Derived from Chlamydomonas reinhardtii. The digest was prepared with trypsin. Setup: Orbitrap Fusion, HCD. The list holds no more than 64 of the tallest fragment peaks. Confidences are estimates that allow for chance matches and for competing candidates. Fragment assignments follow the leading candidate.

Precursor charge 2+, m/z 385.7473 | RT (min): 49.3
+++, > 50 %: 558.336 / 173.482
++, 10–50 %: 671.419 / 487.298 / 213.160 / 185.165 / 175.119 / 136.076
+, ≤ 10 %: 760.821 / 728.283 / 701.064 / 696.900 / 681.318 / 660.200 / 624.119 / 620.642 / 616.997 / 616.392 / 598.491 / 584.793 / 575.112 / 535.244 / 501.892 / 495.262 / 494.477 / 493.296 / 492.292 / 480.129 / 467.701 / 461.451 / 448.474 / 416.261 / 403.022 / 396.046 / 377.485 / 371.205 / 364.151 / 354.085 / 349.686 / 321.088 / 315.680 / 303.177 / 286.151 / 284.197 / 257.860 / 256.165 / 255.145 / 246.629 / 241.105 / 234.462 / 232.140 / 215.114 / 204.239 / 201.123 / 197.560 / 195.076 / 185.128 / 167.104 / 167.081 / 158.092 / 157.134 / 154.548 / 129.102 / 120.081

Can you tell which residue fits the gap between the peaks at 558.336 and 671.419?
The difference is 113.083, which corresponds to leucine or isoleucine (L/I), residue mass 113.084.

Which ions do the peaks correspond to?
175.12 y1
232.14 y2
303.18 y3
416.26 y4
487.30 y5
558.34 y6
671.42 y7
213.16 b2
284.20 b3
158.09 y1-NH3
215.11 y2-NH3
286.15 y3-NH3
185.17 a2
157.13 int LA-CO
185.13 int LA
256.17 int LAA

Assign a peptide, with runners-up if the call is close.
VLAALAGR
Estimated confidence: 99%

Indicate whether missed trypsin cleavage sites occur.
The peptide contains none.

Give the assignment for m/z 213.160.
m/z 213.160 = b2; the first 2 residues (VL), charge 1+.